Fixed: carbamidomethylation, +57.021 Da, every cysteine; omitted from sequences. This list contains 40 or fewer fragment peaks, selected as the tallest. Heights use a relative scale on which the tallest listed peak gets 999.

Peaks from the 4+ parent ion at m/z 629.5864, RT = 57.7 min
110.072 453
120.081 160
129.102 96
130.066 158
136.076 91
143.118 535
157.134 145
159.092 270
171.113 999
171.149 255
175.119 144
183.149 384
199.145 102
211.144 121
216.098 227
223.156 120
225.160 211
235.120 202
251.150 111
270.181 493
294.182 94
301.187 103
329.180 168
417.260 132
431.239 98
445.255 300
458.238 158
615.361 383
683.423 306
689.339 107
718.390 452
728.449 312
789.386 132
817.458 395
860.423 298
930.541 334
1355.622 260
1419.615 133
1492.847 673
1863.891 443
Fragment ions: 294.182 (y2 +FK), 431.239 (y3 +H), 789.386 (y7), 860.423 (y8 +A), 1419.615 (y12), 1863.891 (y16), 171.113 (b2 +VA), 270.181 (b3 +V), 129.102 (y1-18), 143.118 (a2), 445.255 (LPPH internal), 689.339 (PPHIPM[+15.9949] internal), 110.072 (H immonium), 120.081 (F immonium), 159.092 (W immonium)
Suggested sequence: VAVVGLLPPHIPM[+15.9949]WEASSPSHFK
Estimated confidence: fairly confident
Runners-up: nothing close
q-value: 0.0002
Precursor neutral mass: 2514.316 Da
Probably mixed in: SGAILVFLPGER, charge 2, m/z 629.86; its peaks: 175.119 (y1), 216.098 (b3), 329.180 (b4), 458.238 (y4), 718.390 (y6), 817.458 (y7), 930.541 (y8)

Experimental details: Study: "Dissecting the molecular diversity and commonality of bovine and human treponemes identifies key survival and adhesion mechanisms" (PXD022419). Experimental condition: organism: Treponema pedis; material: cell pellet. enzyme=trypsin. The instrument used was Q Exactive.